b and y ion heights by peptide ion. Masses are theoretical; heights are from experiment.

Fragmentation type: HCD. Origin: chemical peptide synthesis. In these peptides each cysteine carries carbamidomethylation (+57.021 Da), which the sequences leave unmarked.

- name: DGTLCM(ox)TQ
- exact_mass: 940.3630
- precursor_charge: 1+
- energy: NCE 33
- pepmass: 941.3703
147.076 | 29 <y1>
173.056 | 4 <b2>
248.124 | 48 <y2>
274.103 | 100 <b3>
387.187 | 32 <b4>
395.159 | 60 <y3>
547.218 | 30 <b5>
555.190 | 71 <y4>
668.274 | 11 <y5>
694.253 | 9 <b6>
795.301 | 7 <b7>
END

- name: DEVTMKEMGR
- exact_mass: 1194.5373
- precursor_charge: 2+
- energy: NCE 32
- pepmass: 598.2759
175.119 | 7 <y1>
232.140 | 7 <y2>
245.077 | 100 <b2>
310.663 | 8 <y5 2+>
344.145 | 21 <b3>
363.181 | 19 <y3>
376.183 | 8 <y6 2+>
417.189 | 1 <b7 2+>
426.707 | 39 <y7 2+>
445.193 | 18 <b4>
476.241 | 43 <y8 2+>
492.223 | 36 <y4>
540.762 | 17 <y9 2+>
620.318 | 57 <y5>
751.359 | 56 <y6>
833.371 | 4 <b7>
852.407 | 95 <y7>
951.475 | 23 <y8>
END

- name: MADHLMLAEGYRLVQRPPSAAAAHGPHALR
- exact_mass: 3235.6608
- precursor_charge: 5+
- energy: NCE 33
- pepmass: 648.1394
175.119 | 39 <y1>
203.085 | 12 <b2>
248.653 | 21 <y4 2+>
288.203 | 14 <y2>
297.180 | 39 <y5 2+>
325.690 | 100 <y6 2+>
359.240 | 21 <y3>
394.220 | 25 <y7 2+>
451.578 | 15 <y14 3+>
455.171 | 33 <b4>
496.299 | 25 <y4>
534.271 | 5 <b14 3+>
535.244 | 7 <b10 2+>
568.255 | 34 <b5>
579.320 | 8 <y17 3+>
593.352 | 55 <y5>
628.336 | 10 <y13 2+>
650.373 | 76 <y6>
676.863 | 19 <y14 2+>
751.368 | 14 <b13 2+>
787.432 | 14 <y7>
793.740 | 16 <b22 3+>
800.902 | 14 <b14 2+>
809.104 | 10 <y23 3+>
817.419 | 47 <b23 3+>
846.798 | 20 <y24 3+>
890.478 | 28 <y25 3+>
928.173 | 10 <y26 3+>
942.982 | 11 <b16 2+>
END

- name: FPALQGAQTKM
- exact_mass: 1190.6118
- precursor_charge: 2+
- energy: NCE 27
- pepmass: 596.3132
150.058 | 5 <y1>
245.128 | 23 <b2>
278.153 | 15 <y2>
316.166 | 19 <b3>
379.201 | 8 <y3>
382.192 | 2 <y7 2+>
429.250 | 15 <b4>
438.734 | 2 <y8 2+>
507.260 | 3 <y4>
522.779 | 100 <y10 2+>
557.308 | 14 <b5>
578.297 | 6 <y5>
614.330 | 4 <b6>
635.318 | 27 <y6>
685.367 | 5 <b7>
763.377 | 27 <y7>
813.425 | 16 <b8>
876.461 | 23 <y8>
914.473 | 16 <b9>
947.498 | 44 <y9>
1042.568 | 4 <b10>
1044.551 | 13 <y10>
END

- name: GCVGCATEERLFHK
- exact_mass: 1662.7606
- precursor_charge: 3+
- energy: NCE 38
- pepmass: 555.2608
147.113 | 29 <y1>
218.059 | 100 <b2>
284.172 | 22 <y2>
317.128 | 13 <b3>
415.238 | 1 <y6 2+>
431.240 | 7 <y3>
479.759 | 1 <y7 2+>
530.283 | 5 <y8 2+>
544.324 | 2 <y4>
565.801 | 7 <y9 2+>
645.817 | 11 <y10 2+>
674.327 | 39 <y11 2+>
700.425 | 6 <y5>
723.862 | 15 <y12 2+>
829.468 | 12 <y6>
958.510 | 12 <y7>
1059.558 | 19 <y8>
1130.595 | 20 <y9>
1347.647 | 4 <y11>
END